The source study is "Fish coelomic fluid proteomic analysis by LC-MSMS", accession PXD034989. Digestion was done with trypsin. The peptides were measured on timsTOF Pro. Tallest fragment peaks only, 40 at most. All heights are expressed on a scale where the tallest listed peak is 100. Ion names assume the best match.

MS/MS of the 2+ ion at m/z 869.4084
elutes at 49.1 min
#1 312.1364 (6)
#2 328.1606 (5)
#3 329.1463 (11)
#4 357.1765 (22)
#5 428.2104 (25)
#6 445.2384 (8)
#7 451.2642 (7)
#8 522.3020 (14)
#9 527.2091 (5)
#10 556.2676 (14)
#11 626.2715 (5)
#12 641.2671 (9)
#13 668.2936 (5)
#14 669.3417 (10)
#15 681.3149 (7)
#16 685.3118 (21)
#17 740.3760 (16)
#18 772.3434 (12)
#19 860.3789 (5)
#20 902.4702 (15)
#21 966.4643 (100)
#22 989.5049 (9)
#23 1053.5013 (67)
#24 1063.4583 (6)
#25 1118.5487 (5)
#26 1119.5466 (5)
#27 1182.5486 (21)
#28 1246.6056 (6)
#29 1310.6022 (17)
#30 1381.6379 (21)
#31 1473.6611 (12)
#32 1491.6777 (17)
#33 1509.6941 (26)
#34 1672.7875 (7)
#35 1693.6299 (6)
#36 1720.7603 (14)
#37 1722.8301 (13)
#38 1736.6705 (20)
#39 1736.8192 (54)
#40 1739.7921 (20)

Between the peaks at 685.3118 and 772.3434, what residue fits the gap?
With a residue mass of 87.0320, serine (S) matches the gap of 87.0316.

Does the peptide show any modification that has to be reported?
Yes, the peptide has oxidation on M11.

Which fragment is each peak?
451.2642 y3 +YLR, 522.3020 y4 +A, 669.3417 y5 +M[+15.9949], 740.3760 y6 +A, 966.4643 y8 +PE, 1053.5013 y9 +S, 1182.5486 y10 +E, 1310.6022 y11 +Q, 1381.6379 y12 +A, 1509.6941 y13 +Q, 357.1765 b3 +DLQ, 428.2104 b4 +A, 556.2676 b5 +Q, 685.3118 b6 +E, 772.3434 b7 +S, 902.4702 y8-CH4SO, 989.5049 y9-CH4SO, 1118.5487 y10-CH4SO, 1246.6056 y11-CH4SO, 1491.6777 y13-H2O, 668.2936 b6-NH3, 328.1606 int(QAQ), 329.1463 int(AQE), 1119.5466 y10-CH4SO 13C

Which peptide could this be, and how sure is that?
DLQAQESPEAM[+15.9949]AYLR (99%)

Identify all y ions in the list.
y3, y4, y5, y6, y8, y9, y10, y11, y12 and y13.

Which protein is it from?
Vitellogenin domain-containing protein (pum2, A0A8C7PRF0, Oncorhynchus mykiss), residues 746 to 760 (other genes whose proteins hold it: 2).

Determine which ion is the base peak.
The ion y8 gives the peak at m/z 966.4643; it corresponds to the last 8 residues (PEAMAYLR), charge 1+.

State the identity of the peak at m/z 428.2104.
The ion observed at m/z 428.2104 is b4. It represents the first 4 residues (DLQA), charge 1+.